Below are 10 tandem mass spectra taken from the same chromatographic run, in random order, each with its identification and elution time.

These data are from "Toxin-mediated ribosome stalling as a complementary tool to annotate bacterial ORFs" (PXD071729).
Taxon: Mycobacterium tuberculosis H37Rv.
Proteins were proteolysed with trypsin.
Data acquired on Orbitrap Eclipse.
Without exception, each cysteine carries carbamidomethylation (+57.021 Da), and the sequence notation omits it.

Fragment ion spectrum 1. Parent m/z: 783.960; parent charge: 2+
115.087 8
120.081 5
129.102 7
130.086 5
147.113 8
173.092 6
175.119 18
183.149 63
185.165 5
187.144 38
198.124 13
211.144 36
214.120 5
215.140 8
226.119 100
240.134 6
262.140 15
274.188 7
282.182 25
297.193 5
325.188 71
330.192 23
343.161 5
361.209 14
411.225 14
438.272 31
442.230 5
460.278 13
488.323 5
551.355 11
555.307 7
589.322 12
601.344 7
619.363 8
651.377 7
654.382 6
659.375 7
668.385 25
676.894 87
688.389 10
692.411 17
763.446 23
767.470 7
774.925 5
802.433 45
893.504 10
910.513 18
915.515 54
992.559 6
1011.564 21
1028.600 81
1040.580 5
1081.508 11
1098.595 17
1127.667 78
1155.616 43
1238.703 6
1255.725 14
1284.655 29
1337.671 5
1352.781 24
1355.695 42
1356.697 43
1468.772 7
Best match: TLPQVLINVEVVDK
Confidence: confident
Other candidates: none close
Ions assigned: 129.102: y1-H2O, 130.086: y1-NH3, 147.113: y1, 187.144: a2, 198.124: int(PQ-CO), 214.120: int(NV), 215.140: b2, 226.119: int(PQ), 262.140: y2, 325.188: int(PQV), 343.161: int(NVE), 361.209: y3, 438.272: int(LPQV), 442.230: int(NVEV), 460.278: y4, 551.355: int(PQVLI), 589.322: y5, 619.363: y11-H2O(2+), 668.385: y12-NH3(2+), 676.894: y12(2+), 688.389: y6, 802.433: y7, 915.515: y8, 1028.600: y9, 1127.667: y10, 1238.703: y11-NH3, 1255.725: y11, 1352.781: y12
Probably mixed in: PLAEGSTFAGFTIVR/2 at m/z 783.42, with 175.119: y1, 211.144: b2, 274.188: y2, 282.182: b3, 411.225: b4, 488.323: y4, 692.411: y6, 763.446: y7, 910.513: y8, 1011.564: y9, 1098.595: y10, 1155.616: y11, 1284.655: y12, 1355.695: y13
RT (min): 120.5

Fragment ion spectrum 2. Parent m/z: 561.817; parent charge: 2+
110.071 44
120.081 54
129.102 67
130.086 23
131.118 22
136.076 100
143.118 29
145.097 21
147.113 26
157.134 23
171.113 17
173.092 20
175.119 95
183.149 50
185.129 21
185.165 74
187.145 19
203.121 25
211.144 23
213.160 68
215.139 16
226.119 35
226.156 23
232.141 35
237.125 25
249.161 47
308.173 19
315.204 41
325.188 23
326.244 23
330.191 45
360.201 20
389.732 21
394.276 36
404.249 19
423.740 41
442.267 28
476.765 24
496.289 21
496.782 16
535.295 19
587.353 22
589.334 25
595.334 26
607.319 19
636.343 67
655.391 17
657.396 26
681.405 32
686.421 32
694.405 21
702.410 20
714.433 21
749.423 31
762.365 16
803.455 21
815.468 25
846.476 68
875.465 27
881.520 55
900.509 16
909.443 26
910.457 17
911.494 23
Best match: LYPITMGISK
Confidence: confident
Other candidates: none close
Ions assigned: 129.102: y1-H2O, 130.086: y1-NH3, 136.076: Imm-Y, 147.113: y1, 249.161: a2, 404.249: y4, 423.740: y8(2+), 535.295: y5, 636.343: y6, 749.423: y7, 846.476: y8
RT (min): 102.4

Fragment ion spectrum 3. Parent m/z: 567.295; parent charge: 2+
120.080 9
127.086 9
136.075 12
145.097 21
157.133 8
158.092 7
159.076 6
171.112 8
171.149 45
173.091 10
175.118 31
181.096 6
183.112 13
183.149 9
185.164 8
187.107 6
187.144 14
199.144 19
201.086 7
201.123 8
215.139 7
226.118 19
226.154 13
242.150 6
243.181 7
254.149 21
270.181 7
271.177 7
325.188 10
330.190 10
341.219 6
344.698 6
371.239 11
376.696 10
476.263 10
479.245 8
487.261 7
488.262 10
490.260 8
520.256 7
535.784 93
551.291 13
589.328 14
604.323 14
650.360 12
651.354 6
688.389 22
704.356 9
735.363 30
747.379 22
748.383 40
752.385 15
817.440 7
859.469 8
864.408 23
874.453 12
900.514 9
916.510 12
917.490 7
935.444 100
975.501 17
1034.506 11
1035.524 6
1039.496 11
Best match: VVAEMQAVMR
Confidence: confident
Other candidates: none close
Ions assigned: 158.092: y1-NH3, 171.149: a2, 175.118: y1, 199.144: b2, 270.181: b3, 476.263: y4, 604.323: y5, 735.363: y6, 864.408: y7, 935.444: y8, 1034.506: y9
RT (min): 91.0

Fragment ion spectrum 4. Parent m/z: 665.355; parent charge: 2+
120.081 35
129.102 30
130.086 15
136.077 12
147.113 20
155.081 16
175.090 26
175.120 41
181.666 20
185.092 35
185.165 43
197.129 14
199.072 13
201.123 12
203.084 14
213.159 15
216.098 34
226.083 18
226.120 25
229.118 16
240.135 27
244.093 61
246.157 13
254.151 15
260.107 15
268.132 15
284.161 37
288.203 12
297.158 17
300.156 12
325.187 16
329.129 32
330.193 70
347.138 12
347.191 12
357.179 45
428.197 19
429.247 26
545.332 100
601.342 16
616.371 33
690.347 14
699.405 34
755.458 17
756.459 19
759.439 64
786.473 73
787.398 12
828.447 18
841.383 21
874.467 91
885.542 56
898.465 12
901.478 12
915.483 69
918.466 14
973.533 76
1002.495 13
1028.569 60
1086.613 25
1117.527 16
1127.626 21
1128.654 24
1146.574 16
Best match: NELVDGTIEAIR
Confidence: confident
Other candidates: none close
Ions assigned: 175.120: y1, 216.098: a2, 226.083: b2-H2O, 244.093: b2, 288.203: y2, 357.179: b3, 759.439: y7, 874.467: y8, 973.533: y9, 1086.613: y10
Probably mixed in: MAGSVVGLAPSTLK/2 at m/z 665.87, with 147.113: y1, 203.084: b2, 260.107: b3, 347.138: b4, 545.332: y5, 616.371: y6, 786.473: y8, 885.542: y9
RT (min): 98.2

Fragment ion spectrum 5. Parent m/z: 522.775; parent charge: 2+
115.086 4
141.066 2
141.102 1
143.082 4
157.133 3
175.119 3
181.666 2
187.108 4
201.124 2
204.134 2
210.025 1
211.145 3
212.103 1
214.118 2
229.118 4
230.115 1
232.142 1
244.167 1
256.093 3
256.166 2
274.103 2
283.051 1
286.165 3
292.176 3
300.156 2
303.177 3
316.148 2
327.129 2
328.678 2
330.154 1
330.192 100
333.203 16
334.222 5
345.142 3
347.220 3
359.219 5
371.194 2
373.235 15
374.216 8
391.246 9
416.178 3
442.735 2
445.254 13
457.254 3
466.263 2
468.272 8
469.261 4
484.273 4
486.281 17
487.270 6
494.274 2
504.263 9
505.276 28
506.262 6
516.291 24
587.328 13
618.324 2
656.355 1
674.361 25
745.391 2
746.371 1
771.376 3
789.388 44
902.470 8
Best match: AAIDSAAAAAGR
Confidence: confident
Other candidates: none close
Ions assigned: 115.086: a2, 143.082: b2, 175.119: y1, 212.103: int(SAA-H2O), 214.118: int(AAA), 230.115: int(SAA), 232.142: y2, 256.093: int(DSA-H2O), 256.166: b3, 274.103: int(DSA), 300.156: int(AID), 303.177: y3, 328.678: y8-H2O(2+), 345.142: int(DSAA), 371.194: b4, 374.216: y4, 442.735: y10-H2O(2+), 445.254: y5, 516.291: y6, 587.328: y7, 656.355: y8-H2O, 674.361: y8, 771.376: y9-H2O, 789.388: y9, 902.470: y10
RT (min): 38.6

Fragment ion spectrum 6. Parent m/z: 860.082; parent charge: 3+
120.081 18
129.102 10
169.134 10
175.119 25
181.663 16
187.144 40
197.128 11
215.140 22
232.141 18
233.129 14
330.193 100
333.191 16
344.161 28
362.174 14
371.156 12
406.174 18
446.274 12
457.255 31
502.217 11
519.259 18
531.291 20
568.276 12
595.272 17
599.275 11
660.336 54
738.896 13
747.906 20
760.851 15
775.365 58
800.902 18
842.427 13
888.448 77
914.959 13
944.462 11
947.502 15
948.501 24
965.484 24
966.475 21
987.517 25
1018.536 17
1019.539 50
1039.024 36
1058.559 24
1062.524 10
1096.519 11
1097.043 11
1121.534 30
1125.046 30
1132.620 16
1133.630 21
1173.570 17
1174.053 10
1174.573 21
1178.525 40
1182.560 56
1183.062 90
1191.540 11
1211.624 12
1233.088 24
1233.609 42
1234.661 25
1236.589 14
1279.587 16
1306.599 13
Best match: LTDGDFTLDREAADAVLDEINER
Confidence: confident
Other candidates: none close
Ions assigned: 120.081: Imm-F, 175.119: y1, 187.144: a2, 197.128: b2-H2O, 215.140: b2, 502.217: b5, 531.291: y4, 660.336: y5, 760.851: b14(2+), 775.365: y6, 800.902: y14(2+), 888.448: y7, 914.959: y16(2+), 965.484: y17(2+), 987.517: y8, 1039.024: y18(2+), 1058.559: y9, 1096.519: y19(2+), 1125.046: y20(2+), 1173.570: y10, 1174.053: y21-NH3(2+), 1174.573: y10 M+1, 1182.560: y21(2+), 1183.062: y21(2+) M+1, 1233.088: y22(2+)
RT (min): 129.2

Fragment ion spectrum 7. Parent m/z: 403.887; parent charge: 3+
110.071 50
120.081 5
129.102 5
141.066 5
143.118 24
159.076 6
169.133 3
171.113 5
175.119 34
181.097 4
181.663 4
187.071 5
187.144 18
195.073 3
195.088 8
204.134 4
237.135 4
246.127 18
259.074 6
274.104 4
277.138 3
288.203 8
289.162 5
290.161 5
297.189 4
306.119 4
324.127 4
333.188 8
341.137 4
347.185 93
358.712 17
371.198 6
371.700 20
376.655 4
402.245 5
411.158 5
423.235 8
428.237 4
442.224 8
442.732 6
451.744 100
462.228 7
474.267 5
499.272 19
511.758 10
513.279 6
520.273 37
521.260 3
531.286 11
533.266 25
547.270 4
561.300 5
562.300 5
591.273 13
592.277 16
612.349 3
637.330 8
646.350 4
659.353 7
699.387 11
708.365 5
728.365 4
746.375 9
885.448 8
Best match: AVHGESLANRR
Confidence: confident
Other candidates: none close
Ions assigned: 110.071: Imm-H, 143.118: a2, 159.076: int(GE-CO), 171.113: b2, 175.119: y1, 187.071: int(GE), 195.088: int(HG), 237.135: int(VH), 274.104: int(GES), 290.161: b3-H2O, 347.185: b4-H2O, 358.712: y6(2+), 423.235: y7(2+), 428.237: y3-NH3, 451.744: y8(2+), 499.272: y4-NH3, 511.758: y9-NH3(2+), 520.273: y9(2+), 699.387: y6-NH3, 885.448: y8-NH3
RT (min): 22.5

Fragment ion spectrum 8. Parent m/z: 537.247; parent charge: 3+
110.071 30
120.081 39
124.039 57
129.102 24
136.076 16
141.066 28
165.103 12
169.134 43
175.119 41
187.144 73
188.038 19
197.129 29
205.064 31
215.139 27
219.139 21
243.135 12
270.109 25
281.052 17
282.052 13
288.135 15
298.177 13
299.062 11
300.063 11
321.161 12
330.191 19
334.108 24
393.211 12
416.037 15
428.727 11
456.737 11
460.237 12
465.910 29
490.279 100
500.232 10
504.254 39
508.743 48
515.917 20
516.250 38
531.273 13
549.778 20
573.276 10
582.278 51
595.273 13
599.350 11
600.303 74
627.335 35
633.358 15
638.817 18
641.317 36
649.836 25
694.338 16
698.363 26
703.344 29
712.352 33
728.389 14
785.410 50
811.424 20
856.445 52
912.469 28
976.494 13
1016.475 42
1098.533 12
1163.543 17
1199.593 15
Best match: GM(+15.99)ELFCAGTHPFAR
Confidence: confident
Other candidates: none close
Ions assigned: 110.071: Imm-H, 120.081: Imm-F, 141.066: b2-CH4SO, 175.119: y1, 205.064: b2, 215.139: int(EL-CO), 243.135: int(EL), 270.109: b3-CH4SO, 334.108: b3, 393.211: y7(2+), 428.727: y8(2+), 490.279: y4, 500.232: y9-NH3(2+), 508.743: y9(2+), 515.917: prec-CH4SO(3+), 573.276: y10-H2O(2+), 582.278: y10(2+), 627.335: y5, 638.817: y11(2+), 694.338: y12-H2O(2+), 703.344: y12(2+), 728.389: y6, 785.410: y7, 856.445: y8, 1016.475: y9, 1163.543: y10
RT (min): 118.6

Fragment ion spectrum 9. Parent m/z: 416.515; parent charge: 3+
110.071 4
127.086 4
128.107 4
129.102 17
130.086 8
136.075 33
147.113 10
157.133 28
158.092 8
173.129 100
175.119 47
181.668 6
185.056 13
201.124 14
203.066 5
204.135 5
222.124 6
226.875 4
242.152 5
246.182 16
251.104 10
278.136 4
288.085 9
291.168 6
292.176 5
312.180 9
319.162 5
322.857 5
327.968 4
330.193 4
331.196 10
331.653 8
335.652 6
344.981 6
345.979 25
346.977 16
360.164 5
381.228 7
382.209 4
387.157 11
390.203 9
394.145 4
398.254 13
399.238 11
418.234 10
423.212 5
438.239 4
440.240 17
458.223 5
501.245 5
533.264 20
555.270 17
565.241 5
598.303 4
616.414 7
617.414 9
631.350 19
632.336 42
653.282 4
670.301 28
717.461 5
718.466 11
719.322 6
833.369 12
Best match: AIDDYDDQHR
Confidence: confident
Other candidates: none close
Ions assigned: 110.071: Imm-H, 136.075: Imm-Y, 157.133: a2, 158.092: y1-NH3, 175.119: y1, 278.136: y4(2+), 312.180: y2, 335.652: y5(2+), 423.212: y3-NH3, 440.240: y3, 555.270: y4, 653.282: y5-NH3, 670.301: y5, 833.369: y6
RT (min): 28.8

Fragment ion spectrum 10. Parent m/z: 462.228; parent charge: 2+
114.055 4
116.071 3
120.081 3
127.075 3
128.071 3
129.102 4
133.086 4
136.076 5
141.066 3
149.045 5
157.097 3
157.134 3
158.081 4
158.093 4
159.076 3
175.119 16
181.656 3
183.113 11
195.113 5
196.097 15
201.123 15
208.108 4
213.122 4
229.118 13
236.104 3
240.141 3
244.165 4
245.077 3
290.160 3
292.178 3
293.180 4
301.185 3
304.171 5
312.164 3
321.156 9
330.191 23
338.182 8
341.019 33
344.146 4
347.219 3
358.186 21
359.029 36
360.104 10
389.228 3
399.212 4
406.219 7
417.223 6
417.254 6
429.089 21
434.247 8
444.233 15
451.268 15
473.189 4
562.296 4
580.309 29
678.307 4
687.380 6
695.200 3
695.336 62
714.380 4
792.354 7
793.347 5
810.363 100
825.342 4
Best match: IDDELYR
Confidence: confident
Other candidates: none close
Ions assigned: 136.076: Imm-Y, 158.093: y1-NH3, 175.119: y1, 201.123: a2, 229.118: b2, 245.077: int(DE), 321.156: y2-NH3, 338.182: y2, 344.146: b3, 360.104: int(DDE), 451.268: y3, 473.189: b4, 562.296: y4-H2O, 580.309: y4, 678.307: y5-NH3, 695.336: y5, 792.354: y6-H2O, 810.363: y6
RT (min): 48.3